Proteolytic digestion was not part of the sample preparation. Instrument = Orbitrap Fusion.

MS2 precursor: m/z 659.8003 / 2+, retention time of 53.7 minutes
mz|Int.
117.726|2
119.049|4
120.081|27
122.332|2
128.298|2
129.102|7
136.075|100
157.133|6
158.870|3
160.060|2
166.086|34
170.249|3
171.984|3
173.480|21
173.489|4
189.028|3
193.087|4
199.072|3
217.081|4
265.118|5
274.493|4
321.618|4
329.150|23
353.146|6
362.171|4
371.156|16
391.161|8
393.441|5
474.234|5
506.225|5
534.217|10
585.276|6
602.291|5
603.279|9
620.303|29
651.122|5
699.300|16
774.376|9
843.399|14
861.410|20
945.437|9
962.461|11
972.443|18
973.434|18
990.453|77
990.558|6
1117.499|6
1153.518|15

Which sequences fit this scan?
#1 KTFNEPGSEYF (0.99)

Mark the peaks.
166.086 y1; 329.150 y2; 699.300 y6; 620.303 b5; 774.376 b7; 861.410 b8; 990.453 b9; 1153.518 b10; 474.234 b4-NH3; 602.291 b5-H2O; 603.279 b5-NH3; 843.399 b8-H2O; 972.443 b9-H2O; 973.434 b9-NH3; 962.461 a9; 199.072 int SE-H2O; 217.081 int SE; 371.156 int EPGS; 391.161 int FNE; 534.217 int PGSEY; 120.081 imm. F; 136.075 imm. Y

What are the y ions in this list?
y1, y2 and y6.

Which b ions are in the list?
b5, b7, b8, b9 and b10.